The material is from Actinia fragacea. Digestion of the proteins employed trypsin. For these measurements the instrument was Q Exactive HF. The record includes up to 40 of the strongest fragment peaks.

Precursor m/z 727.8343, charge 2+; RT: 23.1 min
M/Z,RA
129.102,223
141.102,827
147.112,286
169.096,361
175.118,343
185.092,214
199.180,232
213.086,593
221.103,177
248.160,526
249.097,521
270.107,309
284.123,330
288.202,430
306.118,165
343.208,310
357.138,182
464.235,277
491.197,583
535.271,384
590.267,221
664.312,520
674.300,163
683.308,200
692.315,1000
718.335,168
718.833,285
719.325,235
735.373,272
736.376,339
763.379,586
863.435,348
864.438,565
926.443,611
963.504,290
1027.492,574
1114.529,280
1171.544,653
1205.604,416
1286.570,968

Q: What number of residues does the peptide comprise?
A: Residues: 14.

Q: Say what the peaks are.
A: 147.112: y1 +K | 248.160: y2 +T | 464.235: y4 +SE | 535.271: y5 +A | 664.312: y6 +E | 763.379: y7 +V | 926.443: y8 +Y | 1027.492: y9 +T | 1114.529: y10 +S | 1171.544: y11 +G | 1286.570: y12 +D | 692.315: y13(2+) +P | 169.096: b2 +AP | 284.123: b3 +D | 129.102: y1-H2O | 683.308: y13-H2O(2+) | 141.102: a2 | 718.833: precursor-H2O(2+) | 719.325: precursor-NH3(2+) | 185.092: int(PD-CO) | 213.086: int(PD) | 270.107: int(PDG) | 357.138: int(PDGS)

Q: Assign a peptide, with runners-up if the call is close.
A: APDGSTYVEASETK (high, 99%)